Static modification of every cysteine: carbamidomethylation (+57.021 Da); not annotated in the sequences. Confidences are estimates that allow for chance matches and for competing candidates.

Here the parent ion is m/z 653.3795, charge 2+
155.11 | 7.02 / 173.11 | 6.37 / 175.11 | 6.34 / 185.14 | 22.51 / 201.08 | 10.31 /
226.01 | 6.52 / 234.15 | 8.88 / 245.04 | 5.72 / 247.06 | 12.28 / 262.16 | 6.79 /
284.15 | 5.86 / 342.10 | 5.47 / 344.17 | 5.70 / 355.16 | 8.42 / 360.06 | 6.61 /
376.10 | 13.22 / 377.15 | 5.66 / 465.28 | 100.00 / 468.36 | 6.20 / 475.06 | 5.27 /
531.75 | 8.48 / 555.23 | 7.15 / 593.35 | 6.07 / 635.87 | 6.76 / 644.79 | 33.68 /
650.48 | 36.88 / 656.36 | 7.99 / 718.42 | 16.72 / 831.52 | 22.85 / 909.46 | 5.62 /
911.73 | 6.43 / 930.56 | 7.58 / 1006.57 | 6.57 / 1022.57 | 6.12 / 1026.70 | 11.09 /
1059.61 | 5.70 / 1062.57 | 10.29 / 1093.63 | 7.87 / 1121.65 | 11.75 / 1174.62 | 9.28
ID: NFDLR(+10.01)PGVIVR(+10.01) (prob. 99%)
Chemical formula: C46[13C]12H96N10[15N]8O15
Calculated monoisotopic mass: 1304.7468 Da
Precursor error: -1.8 ppm
Share of listed intensity explained: 58%
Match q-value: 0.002
Observed mass: 1304.744 Da
Assignments:
m/z 185.14: y1
m/z 234.15: a2
m/z 245.04: b2-NH3
m/z 262.16: b2
m/z 284.15: y2
m/z 360.06: b3-NH3
m/z 465.28: y8++
m/z 644.79: p-H2O++
m/z 650.48: y6
m/z 656.36: b5
m/z 909.46: b8
m/z 1022.57: b9
m/z 1026.70: y9-H2O
m/z 1093.63: a10
m/z 1121.65: b10
m/z 1174.62: y10-NH3

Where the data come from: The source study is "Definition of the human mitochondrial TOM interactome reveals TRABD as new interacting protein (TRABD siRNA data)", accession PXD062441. The biological source of the sample is Homo sapiens. The sample: strain: HEK293 Flp-In T-REx; material: whole cell lysate; medium: SILAC DMEM high glucose with 10% dialyzed FBS; time: 72 h after siRNA transfection; silac mix: TRABD siRNA versus non-targeting siRNA. The proteins were cleaved with trypsin. Fragmentation was carried out by HCD, with Orbitrap Ascend as the instrument. The fragment scans are low resolution (about ±0.5 m/z).